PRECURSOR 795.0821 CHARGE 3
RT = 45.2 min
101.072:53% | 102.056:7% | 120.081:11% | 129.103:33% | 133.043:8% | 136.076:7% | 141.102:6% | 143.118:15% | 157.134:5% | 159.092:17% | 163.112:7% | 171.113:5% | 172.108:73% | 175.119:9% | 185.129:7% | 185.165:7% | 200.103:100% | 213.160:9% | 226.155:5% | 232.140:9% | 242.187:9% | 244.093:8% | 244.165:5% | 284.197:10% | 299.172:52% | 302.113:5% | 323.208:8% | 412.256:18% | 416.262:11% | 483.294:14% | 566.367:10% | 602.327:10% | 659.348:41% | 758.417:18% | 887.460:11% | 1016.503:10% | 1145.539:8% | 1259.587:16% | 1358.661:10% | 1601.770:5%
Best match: (cam)-AAVLALWDKVNEEEVGGEALGR (75%)
Observed mass: 2382.224 Da
Identified fragments: 101.072 a1, 102.056 E immonium, 143.118 int AV-CO, 157.134 int LA-CO, 159.092 W immonium, 171.113 int AV, 172.108 a2, 175.119 y1, 185.129 int LA, 185.165 int VL-CO, 200.103 b2, 213.160 int VL, 232.140 y2, 244.093 int NE, 284.197 int AVL, 299.172 b3, 302.113 int WD, 412.256 b4, 416.262 y4, 483.294 b5, 602.327 y6, 659.348 y7, 758.417 y8, 887.460 y9, 1016.503 y10, 1145.539 y11, 1259.587 y12, 1358.661 y13, 1601.770 y15

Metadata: Species of origin: Equus caballus. Sample details: material: synovial fluid; extract: native (no depletion). The protein sample was treated with trypsin for digestion. Mass spectrometer: Q Exactive.